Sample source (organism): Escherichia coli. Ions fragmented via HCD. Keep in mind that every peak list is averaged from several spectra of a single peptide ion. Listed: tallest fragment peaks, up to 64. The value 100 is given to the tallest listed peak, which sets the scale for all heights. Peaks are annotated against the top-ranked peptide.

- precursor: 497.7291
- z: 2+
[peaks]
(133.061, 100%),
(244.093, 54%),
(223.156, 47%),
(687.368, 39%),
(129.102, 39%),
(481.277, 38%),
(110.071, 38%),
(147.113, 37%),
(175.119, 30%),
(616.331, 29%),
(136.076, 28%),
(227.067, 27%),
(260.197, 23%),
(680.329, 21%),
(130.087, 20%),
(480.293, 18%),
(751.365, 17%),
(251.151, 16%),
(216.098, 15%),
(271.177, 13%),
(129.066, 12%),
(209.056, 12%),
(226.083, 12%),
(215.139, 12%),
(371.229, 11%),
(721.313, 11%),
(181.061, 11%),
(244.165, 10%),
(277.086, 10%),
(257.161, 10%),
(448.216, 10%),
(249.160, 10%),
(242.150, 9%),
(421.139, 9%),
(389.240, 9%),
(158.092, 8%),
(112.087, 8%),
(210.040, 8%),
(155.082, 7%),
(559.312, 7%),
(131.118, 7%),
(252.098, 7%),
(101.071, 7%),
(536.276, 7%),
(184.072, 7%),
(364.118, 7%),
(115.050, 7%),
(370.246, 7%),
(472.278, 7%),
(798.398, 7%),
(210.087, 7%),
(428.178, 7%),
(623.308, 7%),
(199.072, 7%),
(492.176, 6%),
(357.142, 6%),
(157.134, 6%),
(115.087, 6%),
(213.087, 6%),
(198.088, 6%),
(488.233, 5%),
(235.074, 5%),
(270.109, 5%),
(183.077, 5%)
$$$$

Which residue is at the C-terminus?
The residue is lysine (K).

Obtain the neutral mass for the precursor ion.
Multiplying (m/z − 1.00728) by 2 gives a neutral mass of 993.444 Da.

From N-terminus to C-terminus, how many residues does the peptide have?
The peptide is 9 residues long.

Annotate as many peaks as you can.
147.113 -> y1 +K; 260.197 -> y2 +L; 389.240 -> y3 +E; 536.276 -> y4 +M[Oxidation]; 623.308 -> y5 +S; 680.329 -> y6 +G; 751.365 -> y7 +A; 244.093 -> b2 +DQ; 129.102 -> y1-H2O; 130.087 -> y1-NH3; 371.229 -> y3-H2O; 472.278 -> y4-CH4SO; 559.312 -> y5-CH4SO; 616.331 -> y6-CH4SO; 687.368 -> y7-CH4SO; 226.083 -> b2-H2O; 227.067 -> b2-NH3; 216.098 -> a2; 364.118 -> int SM[Oxidation]E; 421.139 -> int GSM[Oxidation]E; 101.071 -> imm(Q)

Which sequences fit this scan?
DQAGSM[Oxidation]ELK
Assignment confidence: 99%